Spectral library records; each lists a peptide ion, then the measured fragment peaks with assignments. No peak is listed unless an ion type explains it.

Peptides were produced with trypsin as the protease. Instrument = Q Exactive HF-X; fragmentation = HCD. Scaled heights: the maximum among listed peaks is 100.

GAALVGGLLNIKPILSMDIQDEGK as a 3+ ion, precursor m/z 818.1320
101.072 Th / 9 <a2+>
129.068 Th / 17 <b2+>
129.104 Th / 27 <y1-H2O+>
147.115 Th / 6 <y1+>
157.135 Th / 9 <AL-CO internal>
171.115 Th / 6 <GL internal>
183.152 Th / 8 <PI-CO internal>
185.131 Th / 9 <AL internal>
200.105 Th / 100 <b3+>
204.137 Th / 10 <y2+>
211.147 Th / 12 <PI internal>
228.137 Th / 19 <LN internal>
285.195 Th / 38 <a4+>
313.191 Th / 62 <b4+>
333.182 Th / 10 <y3+>
339.244 Th / 7 <IKP internal>
341.223 Th / 17 <LLN internal>
384.266 Th / 22 <a5+>
412.259 Th / 20 <b5+>
448.209 Th / 9 <y4+>
576.272 Th / 10 <y5+>
673.345 Th / 6 <y12++>
689.355 Th / 11 <y6+>
737.397 Th / 9 <y13++>
804.380 Th / 8 <y7+>
850.949 Th / 6 <y15++>
907.505 Th / 11 <y16++>
935.437 Th / 6 <y8+>
992.550 Th / 16 <y18++>
1021.066 Th / 98 <y19++>
1070.602 Th / 59 <y20++>
1127.151 Th / 10 <y21++>
1135.549 Th / 12 <y10+>
1345.684 Th / 63 <y12+>
1473.777 Th / 13 <y13+>
Confidence in the match: high, 99%